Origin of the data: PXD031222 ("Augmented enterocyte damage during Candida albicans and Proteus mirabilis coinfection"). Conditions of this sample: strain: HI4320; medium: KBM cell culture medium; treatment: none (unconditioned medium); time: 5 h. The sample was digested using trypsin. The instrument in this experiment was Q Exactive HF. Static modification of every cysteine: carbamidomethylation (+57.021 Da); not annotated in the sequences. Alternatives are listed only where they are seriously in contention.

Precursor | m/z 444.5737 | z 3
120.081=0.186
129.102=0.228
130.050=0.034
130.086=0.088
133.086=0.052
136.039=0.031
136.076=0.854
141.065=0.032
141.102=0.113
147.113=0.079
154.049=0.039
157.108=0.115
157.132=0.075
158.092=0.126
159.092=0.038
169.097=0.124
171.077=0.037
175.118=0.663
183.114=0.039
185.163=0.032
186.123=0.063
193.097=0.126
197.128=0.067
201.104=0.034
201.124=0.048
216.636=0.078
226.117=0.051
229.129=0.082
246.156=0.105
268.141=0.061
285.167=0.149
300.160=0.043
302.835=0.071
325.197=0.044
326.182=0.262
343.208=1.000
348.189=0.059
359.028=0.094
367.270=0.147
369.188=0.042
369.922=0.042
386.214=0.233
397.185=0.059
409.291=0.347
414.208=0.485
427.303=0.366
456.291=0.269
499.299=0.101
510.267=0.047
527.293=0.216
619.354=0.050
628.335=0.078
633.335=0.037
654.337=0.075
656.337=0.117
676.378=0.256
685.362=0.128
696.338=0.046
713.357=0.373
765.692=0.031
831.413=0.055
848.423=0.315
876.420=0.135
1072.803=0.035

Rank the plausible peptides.
RQELEGYLPAR [high]

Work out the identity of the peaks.
136.076 -> Imm-Y, 141.102 -> PA-CO internal, 157.108 -> y1-H2O, 158.092 -> y1-NH3, 169.097 -> PA internal, 175.118 -> y1, 229.129 -> y2-NH3, 246.156 -> y2, 268.141 -> b2-NH3, 285.167 -> b2, 325.197 -> y3-H2O, 326.182 -> y3-NH3, 343.208 -> y3, 386.214 -> a3, 397.185 -> b3-NH3, 414.208 -> b3, 456.291 -> y4, 499.299 -> a4, 510.267 -> b4-NH3, 527.293 -> b4, 619.354 -> y5, 656.337 -> b5, 676.378 -> y6, 685.362 -> a6, 713.357 -> b6, 848.423 -> a7, 876.420 -> b7

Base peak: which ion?
Ion: y3. m/z: 343.208. Corresponds to the last 3 residues (PAR), charge 1+.

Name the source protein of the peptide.
Pyruvate dehydrogenase E1 component (aceE, B4F0Y8, Proteus mirabilis), residues 457 to 467.

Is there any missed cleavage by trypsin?
1, namely after R1.

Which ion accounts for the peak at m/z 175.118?
The peak at m/z 175.118 is y1: the last residue (R), charge 1+.